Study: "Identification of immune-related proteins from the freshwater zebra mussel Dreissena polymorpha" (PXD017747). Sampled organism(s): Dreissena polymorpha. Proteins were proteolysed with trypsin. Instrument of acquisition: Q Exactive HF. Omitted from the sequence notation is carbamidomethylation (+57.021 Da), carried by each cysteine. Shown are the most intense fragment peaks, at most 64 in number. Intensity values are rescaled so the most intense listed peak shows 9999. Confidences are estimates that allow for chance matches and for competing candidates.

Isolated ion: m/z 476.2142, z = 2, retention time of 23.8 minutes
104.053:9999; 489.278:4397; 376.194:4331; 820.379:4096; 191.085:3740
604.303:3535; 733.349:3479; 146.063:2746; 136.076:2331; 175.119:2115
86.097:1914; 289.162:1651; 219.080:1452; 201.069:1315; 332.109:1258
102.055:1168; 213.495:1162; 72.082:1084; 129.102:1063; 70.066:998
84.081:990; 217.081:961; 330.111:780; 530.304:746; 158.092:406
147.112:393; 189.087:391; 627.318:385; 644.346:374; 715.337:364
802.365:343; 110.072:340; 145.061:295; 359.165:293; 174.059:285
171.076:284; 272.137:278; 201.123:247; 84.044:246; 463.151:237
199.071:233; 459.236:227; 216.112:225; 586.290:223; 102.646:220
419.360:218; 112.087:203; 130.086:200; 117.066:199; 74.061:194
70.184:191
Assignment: MSEDLSGGR (confident, 99%)
Modifications: none; Calculated mass: 950.4127 Da; Explained intensity: 77%; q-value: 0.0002; Protein: Actin-related protein 3 (DPMN_061012, A0A9D4C722); Protein positions: 349-357; Taxon: Dreissena polymorpha; Measured neutral mass: 950.414 Da; Order not shown by the fragments: none
Matched peaks:
y1 175.12
y3 289.16
y4 376.19
y5 489.28
y6 604.30
y7 733.35
y8 820.38
b2 219.08
b4 463.15
y1-NH3 158.09
y3-NH3 272.14
y4-NH3 359.17
y6-H2O 586.29
y7-H2O 715.34
y8-H2O 802.37
b2-H2O 201.07
b3-H2O 330.11
a2 191.09
internal SG-CO 117.07
internal SG 145.06
internal SE-CO 189.09
internal SE-H2O 199.07
internal LS 201.12
internal SE 217.08
internal SED 332.11
imm E-H2O 84.04
imm L/I 86.10
imm E 102.06
imm M 104.05
imm R-NH3 112.09